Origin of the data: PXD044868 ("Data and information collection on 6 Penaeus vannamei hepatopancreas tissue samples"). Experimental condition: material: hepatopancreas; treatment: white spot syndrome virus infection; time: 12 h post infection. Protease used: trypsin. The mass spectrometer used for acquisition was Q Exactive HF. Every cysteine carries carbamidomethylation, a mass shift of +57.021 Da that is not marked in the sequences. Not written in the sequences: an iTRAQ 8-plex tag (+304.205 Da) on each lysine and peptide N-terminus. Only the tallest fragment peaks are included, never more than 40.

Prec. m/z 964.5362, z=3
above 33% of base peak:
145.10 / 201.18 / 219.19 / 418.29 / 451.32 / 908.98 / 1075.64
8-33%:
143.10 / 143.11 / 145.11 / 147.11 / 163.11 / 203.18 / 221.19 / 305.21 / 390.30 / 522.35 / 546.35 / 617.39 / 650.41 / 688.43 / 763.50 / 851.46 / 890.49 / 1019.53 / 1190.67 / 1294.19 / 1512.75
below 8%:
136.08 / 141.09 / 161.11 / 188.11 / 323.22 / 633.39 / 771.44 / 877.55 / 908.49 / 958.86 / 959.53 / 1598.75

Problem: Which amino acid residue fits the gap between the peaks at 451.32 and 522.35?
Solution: The gap comes to 71.03. The residue that fits is alanine (A), residue mass 71.04.

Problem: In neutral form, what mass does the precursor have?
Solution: Take the m/z, subtract 1.00728, multiply what remains by 3, and you get 2890.587 Da.

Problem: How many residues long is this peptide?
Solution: Its length is 18 residues.

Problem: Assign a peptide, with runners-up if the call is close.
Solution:
#1 LQAASDESYKDPTNLQAK	confident

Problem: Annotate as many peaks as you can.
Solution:
ion	m/z
y1 +K	451.32
y2 +A	522.35
y3 +Q	650.41
y4 +L	763.50
y5 +N	877.55
y7 +PT	1075.64
y8 +D	1190.67
b1 +L	418.29
b2 +Q	546.35
b3 +A	617.39
b4 +A	688.43
b6 +SD	890.49
b7 +E	1019.53
b10++ +SYK	851.46
b11++ +D	908.98
y3-NH3	633.39
a1	390.30
precursor-NH3+++	958.86
Y immonium	136.08
cleaved tag	305.21

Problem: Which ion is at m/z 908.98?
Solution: For m/z 908.98, the assignment is b11++: the first 11 residues (LQAASDESYKD), charge 2+.

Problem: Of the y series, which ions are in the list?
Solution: y1, y2, y3, y4, y5, y7 and y8.

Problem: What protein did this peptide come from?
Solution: Spectrin alpha chain (C7M84_018870, A0A3R7LUE4), residues 68 to 85.